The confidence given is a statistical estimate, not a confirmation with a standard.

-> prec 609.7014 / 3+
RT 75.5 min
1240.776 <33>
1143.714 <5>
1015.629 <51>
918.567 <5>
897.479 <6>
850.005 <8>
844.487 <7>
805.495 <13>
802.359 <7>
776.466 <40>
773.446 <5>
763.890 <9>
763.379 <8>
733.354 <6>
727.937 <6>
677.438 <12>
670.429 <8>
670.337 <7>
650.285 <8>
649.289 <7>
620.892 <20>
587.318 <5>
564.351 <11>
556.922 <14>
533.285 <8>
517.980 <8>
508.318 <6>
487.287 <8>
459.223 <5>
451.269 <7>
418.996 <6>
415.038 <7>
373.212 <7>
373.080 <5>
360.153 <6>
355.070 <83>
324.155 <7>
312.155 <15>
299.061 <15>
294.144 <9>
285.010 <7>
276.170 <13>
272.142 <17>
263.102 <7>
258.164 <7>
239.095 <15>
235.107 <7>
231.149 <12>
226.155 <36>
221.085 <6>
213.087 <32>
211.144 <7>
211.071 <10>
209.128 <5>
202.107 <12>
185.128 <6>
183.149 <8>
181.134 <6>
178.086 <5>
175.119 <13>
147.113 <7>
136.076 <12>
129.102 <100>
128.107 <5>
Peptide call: KFPDVPKPLQILYIR [0.99]
Formula: C89H143N21O20 | Precursor error: +0.3 ppm | Species: Mus musculus | Order not shown by the fragments: P8-L9, Y13-I14
Fragment matches:
m/z 175.119: y1
m/z 451.269: y3
m/z 564.351: y4
m/z 677.438: y5
m/z 805.495: y6
m/z 1015.629: y8
m/z 508.318: y8^2
m/z 1143.714: y9
m/z 1240.776: y10
m/z 620.892: y10^2
m/z 670.429: y11^2
m/z 727.937: y12^2
m/z 776.466: y13^2
m/z 517.980: y13^3
m/z 850.005: y14^2
m/z 276.170: b2
m/z 587.318: b5
m/z 312.155: int PDV
m/z 360.153: int FPD
m/z 459.223: int FPDV
m/z 136.076: immonium Y

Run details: This sample is of Mus musculus origin. Recorded for this sample: strain: C57BL/6; material: jejunum enterocytes. Proteolysis was carried out with trypsin. Fragmented using HCD.